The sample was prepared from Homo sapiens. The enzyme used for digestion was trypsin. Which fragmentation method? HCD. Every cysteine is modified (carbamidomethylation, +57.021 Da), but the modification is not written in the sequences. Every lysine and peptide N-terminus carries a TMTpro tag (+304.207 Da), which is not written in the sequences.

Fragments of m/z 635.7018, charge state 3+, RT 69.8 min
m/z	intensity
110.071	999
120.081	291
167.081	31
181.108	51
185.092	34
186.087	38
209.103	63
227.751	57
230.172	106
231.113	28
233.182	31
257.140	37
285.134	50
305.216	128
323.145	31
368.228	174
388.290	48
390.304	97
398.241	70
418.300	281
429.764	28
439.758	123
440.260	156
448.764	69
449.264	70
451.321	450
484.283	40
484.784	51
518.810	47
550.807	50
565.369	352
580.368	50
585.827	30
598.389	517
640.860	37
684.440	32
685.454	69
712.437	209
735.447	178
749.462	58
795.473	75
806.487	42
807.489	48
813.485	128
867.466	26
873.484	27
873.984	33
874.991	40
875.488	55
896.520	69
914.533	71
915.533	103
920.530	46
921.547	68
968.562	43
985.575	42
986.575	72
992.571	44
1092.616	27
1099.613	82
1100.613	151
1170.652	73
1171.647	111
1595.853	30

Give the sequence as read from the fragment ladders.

In neutral form, the 3+ precursor at m/z 635.7018 has a mass of 1904.084 Da.

y-ion series, C-terminus onward, starting at 19.018 (water plus a proton):
y1 451.321: +432.303 = K(+304.21)
y2 598.389: +147.068 = F
y3 735.447: +137.058 = H
y4 806.487: +71.040 = A
y5 920.530: +114.043 = N
y7 1092.616: +172.086 = possibly A + T
How far from the last y ion to MH+? 812.47 = residues not identified by this step

Beginning at a proton (1.007), read the b ions from the N-terminus:
b1 418.300: +417.293 = L/I with the terminal +304.21
b2 565.369: +147.069 = F
b3 712.437: +147.068 = F
b4 813.485: +101.048 = T
b5 914.533: +101.048 = T
b6 985.575: +71.042 = A
b7 1099.613: +114.038 = N
b8 1170.652: +71.039 = A
Mass difference, last b ion to MH+ minus H2O: 716.43 = residues not identified by this step

Peptide match LFFTTANAHFK; calc. mass 1904.081 Da. The ladders do not distinguish L from I.

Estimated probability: 99%
Peak assignments:
451.32 → y(1)
598.39 → y(2)
735.45 → y(3)
368.23 → y(3)^2
806.49 → y(4)
920.53 → y(5)
1092.62 → y(7)
418.30 → b(1)
565.37 → b(2)
712.44 → b(3)
813.49 → b(4)
914.53 → b(5)
985.58 → b(6)
1099.61 → b(7)
1170.65 → b(8)
795.47 → b(4)-18
896.52 → b(5)-18
390.30 → a(1)
684.44 → a(3)
181.11 → int AH-28
186.09 → int AN
209.10 → int AH
257.14 → int HF-28
285.13 → int HF
323.15 → int NAH
110.07 → imm. H
120.08 → imm. F
305.22 → intact tag